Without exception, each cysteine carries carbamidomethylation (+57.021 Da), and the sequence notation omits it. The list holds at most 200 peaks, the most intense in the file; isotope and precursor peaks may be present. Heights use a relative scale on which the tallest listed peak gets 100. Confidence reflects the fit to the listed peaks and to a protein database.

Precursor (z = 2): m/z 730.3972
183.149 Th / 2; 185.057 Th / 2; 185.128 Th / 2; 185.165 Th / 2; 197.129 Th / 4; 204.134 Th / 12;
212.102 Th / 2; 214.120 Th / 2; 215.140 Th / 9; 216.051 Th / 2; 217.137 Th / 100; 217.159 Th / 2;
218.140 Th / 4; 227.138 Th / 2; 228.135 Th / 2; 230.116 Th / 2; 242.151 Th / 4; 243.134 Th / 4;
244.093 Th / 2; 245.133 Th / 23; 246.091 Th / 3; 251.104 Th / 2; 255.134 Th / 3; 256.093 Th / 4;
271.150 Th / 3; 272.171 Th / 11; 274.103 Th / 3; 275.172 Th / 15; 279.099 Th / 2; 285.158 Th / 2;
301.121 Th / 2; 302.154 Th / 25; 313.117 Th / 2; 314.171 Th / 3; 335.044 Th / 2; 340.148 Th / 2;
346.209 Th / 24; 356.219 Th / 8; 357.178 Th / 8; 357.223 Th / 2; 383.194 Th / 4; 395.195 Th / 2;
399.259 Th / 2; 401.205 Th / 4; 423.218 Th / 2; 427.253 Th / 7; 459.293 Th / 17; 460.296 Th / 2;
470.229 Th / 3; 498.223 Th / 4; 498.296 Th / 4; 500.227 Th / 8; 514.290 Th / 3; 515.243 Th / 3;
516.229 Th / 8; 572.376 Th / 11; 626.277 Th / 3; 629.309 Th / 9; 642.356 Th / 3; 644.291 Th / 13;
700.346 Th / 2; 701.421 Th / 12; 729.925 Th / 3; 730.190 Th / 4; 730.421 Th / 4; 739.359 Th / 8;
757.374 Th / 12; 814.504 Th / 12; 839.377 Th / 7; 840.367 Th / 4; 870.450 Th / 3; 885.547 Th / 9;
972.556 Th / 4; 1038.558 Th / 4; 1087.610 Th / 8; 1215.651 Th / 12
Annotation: y2+ +GK 204.13 | y3+ +A 275.17 | y4+ +A 346.21 | y5+ +I 459.29 | y6+ +I 572.38 | y7+ +E 701.42 | y8+ +L 814.50 | y9+ +A 885.55 | y11+ +DS 1087.61 | y13+ +GA 1215.65 | b2+ +ML 245.13 | b3+ +G 302.15 | a2+ 217.14 | AL internal 185.13 | LE-CO internal 215.14 | LGA internal 242.15 | LE internal 243.13 | GAD internal 244.09 | ADS-H2O internal 256.09 | ADS internal 274.10 | ALE internal 314.17 | LEI internal 356.22 | LGAD internal 357.18 | SALE internal 401.21 | ALEI internal 427.25 | a2+ iso1 218.14 | LEI internal iso1 357.22 | y5+ iso1 460.30
Proposed peptide: MLGADSALEIIAAGK (confidence 99%)
Modified residues: none; Chemical formula: C63H110N16O21S; Theoretical neutral mass: 1458.7752 Da

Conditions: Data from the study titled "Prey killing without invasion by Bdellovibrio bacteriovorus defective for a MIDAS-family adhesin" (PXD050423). Sample details: organism: Escherichia coli prey with Bdellovibrio bacteriovorus predator; strain: B. bacteriovorus HD100 Δbd0875 on E. coli S17-1; material: empty bdelloplasts enriched by Percoll gradient; genotype: predator deletion of bd0875 (MIDAS adhesin). Protein digestion was performed with trypsin. Instrument: Q Exactive (fragmentation by HCD).